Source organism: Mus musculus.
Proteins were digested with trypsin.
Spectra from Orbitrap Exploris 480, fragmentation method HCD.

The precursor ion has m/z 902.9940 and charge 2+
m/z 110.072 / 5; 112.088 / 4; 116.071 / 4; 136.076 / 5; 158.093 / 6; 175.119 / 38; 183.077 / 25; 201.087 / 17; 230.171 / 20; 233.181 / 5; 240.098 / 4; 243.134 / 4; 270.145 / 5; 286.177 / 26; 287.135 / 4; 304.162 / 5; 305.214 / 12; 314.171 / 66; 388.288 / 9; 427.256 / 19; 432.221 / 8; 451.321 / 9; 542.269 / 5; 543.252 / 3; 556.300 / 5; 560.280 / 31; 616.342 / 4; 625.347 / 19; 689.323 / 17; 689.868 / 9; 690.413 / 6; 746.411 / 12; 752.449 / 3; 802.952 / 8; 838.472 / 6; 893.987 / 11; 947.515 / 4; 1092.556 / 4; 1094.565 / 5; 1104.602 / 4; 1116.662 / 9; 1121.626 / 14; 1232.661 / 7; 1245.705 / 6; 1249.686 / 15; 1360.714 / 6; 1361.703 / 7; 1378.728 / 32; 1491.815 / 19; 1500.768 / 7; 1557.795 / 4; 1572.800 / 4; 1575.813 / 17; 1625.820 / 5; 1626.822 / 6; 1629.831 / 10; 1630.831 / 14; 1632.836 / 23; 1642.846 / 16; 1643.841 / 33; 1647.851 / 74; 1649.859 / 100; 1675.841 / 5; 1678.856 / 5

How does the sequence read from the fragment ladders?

The uncharged mass of the precursor at m/z 902.9940 (2+) is 1803.973 Da.

y series from the C-terminal end, starting value H2O + H+ (19.018):
y1 175.119: +156.101 = R
y2 304.162: +129.043 = E
y3 432.221: +128.059 = Q
y4 560.280: +128.059 = Q
y5 689.323: +129.043 = E
y6 1121.626: +432.303 = K(+304.21)
y7 1249.686: +128.060 = Q
y8 1378.728: +129.042 = E
y9 1491.815: +113.087 = L/I
Delta (MH+ - last y): 313.17 = a gap that this step does not resolve

Start at 1.007 (a proton) and follow the b series from the N-terminus:
b2 201.087: +200.080 = a gap consistent with A + E, or C + P
b3 314.171: +113.084 = L/I
b4 427.256: +113.085 = L/I
b5 556.300: +129.044 = E
b7 1116.662: +560.362 = a gap consistent with K(+304.21) + Q
b8 1245.705: +129.043 = E

Result: <gap 200.080>LLEQK[+304.2071]EQQER, incomplete where a mass is shown. L = Leu or Ile.

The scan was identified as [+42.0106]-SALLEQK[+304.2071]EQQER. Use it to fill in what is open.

200.080 Da is [+42.0106]-SA, whose residues add up to 200.080.
The whole peptide comes to 1803.965 Da, against 1803.973 measured.

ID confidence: 99%
Peak identities:
mz,ion
175.119,y1
304.162,y2
432.221,y3
560.280,y4
689.323,y5
1121.626,y6
1249.686,y7
625.347,y7++
1378.728,y8
689.868,y8++
1491.815,y9
746.411,y9++
802.952,y10++
838.472,y11++
201.087,b2
314.171,b3
427.256,b4
556.300,b5
1116.662,b7
1245.705,b8
158.093,y1-NH3
287.135,y2-NH3
542.269,y4-H2O
543.252,y4-NH3
1104.602,y6-NH3
1232.661,y7-NH3
616.342,y7-H2O++
1360.714,y8-H2O
1361.703,y8-NH3
183.077,b2-H2O
286.177,a3
893.987,parent-H2O++
243.134,internal-LE
690.413,internal-EQK[+304.2071]
112.088,R-NH3 immonium
305.214,cleaved tag